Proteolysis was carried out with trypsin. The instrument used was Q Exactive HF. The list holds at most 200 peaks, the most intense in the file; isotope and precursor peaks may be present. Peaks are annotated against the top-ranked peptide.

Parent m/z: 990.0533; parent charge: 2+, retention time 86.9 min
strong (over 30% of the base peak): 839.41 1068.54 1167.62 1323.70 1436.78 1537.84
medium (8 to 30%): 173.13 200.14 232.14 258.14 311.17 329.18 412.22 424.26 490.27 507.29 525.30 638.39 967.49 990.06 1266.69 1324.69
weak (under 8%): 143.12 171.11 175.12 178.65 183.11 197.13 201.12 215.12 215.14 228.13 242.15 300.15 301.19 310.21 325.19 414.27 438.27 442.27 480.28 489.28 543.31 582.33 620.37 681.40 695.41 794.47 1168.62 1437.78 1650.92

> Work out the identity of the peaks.
y1 +R = 175.12, y2 +G = 232.14, y7 = 839.41, y8 +K = 967.49, y9 +T = 1068.54, y10 +V = 1167.62, y11 +V = 1266.69, y12 +G = 1323.70, y13 +I = 1436.78, y14 +T = 1537.84, y15 +L = 1650.92, b2 +SI = 201.12, b3 +G = 258.14, b4 +A = 329.18, b5 +L = 442.27, b6 +T = 543.31, y2-NH3 = 215.12, b2-H2O = 183.11, b4-H2O = 311.17, b5-H2O = 424.26, b6-H2O = 525.30, b7-H2O = 638.39, b8-H2O = 695.41, b9-H2O = 794.47, a2 = 173.13, a4 = 301.19, prec(2+) = 990.06, IG-CO internal = 143.12, IG internal = 171.11, LT-H2O internal = 197.13, LT internal = 215.14, IGA internal = 242.15, y10 M+1 = 1168.62, y13 M+1 = 1437.78

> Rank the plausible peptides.
SIGALTIGVVTKPFSFEGR
Certainty: almost certain, 99%

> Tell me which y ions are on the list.
y1, y2, y7, y8, y9, y10, y11, y12, y13, y14 and y15.

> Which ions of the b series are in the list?
b2, b3, b4, b5 and b6.